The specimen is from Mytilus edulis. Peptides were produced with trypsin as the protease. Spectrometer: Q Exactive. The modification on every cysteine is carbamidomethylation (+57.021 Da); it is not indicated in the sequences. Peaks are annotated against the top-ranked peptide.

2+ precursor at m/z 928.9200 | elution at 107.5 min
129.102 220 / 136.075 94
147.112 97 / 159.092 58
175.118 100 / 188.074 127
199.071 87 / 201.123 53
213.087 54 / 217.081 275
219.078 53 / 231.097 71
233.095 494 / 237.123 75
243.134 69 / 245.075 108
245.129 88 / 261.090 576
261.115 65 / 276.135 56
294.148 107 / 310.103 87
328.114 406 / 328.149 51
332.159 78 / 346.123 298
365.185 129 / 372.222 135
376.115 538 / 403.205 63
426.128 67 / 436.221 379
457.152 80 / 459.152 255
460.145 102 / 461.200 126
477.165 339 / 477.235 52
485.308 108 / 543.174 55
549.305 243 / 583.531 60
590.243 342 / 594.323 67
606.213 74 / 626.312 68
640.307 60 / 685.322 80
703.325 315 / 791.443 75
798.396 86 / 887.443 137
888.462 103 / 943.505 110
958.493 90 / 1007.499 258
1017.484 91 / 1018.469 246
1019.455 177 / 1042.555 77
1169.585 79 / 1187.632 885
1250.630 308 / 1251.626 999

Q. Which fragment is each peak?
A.
- y1+ +K, 147.112
- y2+ +M[+15.9949], 294.148
- y3+ +A, 365.185
- y4+ +A, 436.221
- y5+ +L, 549.305
- y9+, 1007.499
- y11+ +PF, 1251.626
- y11++, 626.312
- b2+ +ME, 261.090
- b3+ +D, 376.115
- b4+ +T, 477.165
- b5+ +E, 606.213
- y1-H2O+, 129.102
- y2-H2O+, 276.135
- y4-CH4SO+, 372.222
- y5-CH4SO+, 485.308
- y9-CH4SO+, 943.505
- y11-CH4SO+, 1187.632
- b4-H2O+, 459.152
- a2+, 233.095
- internal DT-H2O, 199.071
- internal TE-H2O, 213.087
- internal DT, 217.081
- internal AM[+15.9949], 219.078
- internal TE, 231.097
- internal EL, 243.134
- internal ED, 245.075
- internal PF, 245.129
- internal EDT-H2O, 328.114
- internal TEP, 328.149
- internal PFS, 332.159
- internal EDT, 346.123
- internal EPFS, 461.200
- internal PFSEE, 590.243
- internal PFSEEL, 703.325

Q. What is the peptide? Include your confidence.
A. MEDTEPFSEELLAAM[+15.9949]K, probability 99%

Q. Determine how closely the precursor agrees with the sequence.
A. The calculated m/z is 928.9183, so the error is +1.9 ppm.

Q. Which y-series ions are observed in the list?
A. y1, y2, y3, y4, y5, y9 and y11.